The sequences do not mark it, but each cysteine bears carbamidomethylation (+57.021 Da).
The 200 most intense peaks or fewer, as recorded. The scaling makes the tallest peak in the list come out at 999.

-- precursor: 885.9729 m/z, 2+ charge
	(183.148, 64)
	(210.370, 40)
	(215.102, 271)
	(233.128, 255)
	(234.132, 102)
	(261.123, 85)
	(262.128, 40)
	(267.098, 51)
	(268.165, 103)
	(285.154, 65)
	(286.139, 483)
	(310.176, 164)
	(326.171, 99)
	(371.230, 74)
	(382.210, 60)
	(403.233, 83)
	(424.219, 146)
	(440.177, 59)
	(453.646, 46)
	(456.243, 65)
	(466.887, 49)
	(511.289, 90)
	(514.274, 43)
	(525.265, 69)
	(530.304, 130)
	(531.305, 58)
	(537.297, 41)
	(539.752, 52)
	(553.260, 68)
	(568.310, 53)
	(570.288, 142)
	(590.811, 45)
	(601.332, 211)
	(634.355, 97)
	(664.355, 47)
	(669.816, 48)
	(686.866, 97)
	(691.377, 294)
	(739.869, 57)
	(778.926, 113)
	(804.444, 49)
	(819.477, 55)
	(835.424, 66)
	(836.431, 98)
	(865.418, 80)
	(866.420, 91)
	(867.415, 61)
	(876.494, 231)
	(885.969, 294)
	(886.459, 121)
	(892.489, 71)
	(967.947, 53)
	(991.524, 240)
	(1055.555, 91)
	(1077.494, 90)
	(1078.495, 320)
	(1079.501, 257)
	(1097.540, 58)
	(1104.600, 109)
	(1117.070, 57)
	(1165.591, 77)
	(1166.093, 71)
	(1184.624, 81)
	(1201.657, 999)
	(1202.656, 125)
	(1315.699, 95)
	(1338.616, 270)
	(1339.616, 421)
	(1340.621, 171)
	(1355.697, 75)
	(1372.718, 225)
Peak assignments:
  310.176 y(2) +YK
  424.219 y(3) +N
  537.297 y(4) +I
  634.355 y(5) +P
  691.377 y(6) +G
  819.477 y(7) +K
  876.494 y(8) +G
  991.524 y(9) +D
  1104.600 y(10) +I
  1201.657 y(11) +P
  601.332 y(11)++
  1315.699 y(12) +N
  1372.718 y(13) +G
  686.866 y(13)++
  778.926 y(15)++ +AL
  836.431 y(16)++ +D
  215.102 b(2) +VD
  286.139 b(3) +A
  456.243 b(5) +LG
  570.288 b(6) +N
  1184.624 y(11)-NH3
  1355.697 y(13)-NH3
  553.260 b(6)-NH3
  885.969 precursor++
  268.165 internal-GPI
  285.154 internal-LGN
  326.171 internal-PID
  382.210 internal-LGNP
  511.289 internal-PIDGK
  568.310 internal-PIDGKG
  1202.656 y(11) isotope
Assignment: VDALGNPIDGKGPINYK
Confidence: 0.99
PTMs: none; Protein's organism: Chaetomium thermophilum; Order not fixed by the main ion series: Y16-K17

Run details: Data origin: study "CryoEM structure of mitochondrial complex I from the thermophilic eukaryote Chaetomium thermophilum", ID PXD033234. Taxonomy: Thermochaetoides thermophila. Proteolytic enzyme: trypsin. Acquisition details: instrument Orbitrap Fusion Lumos, fragmentation HCD.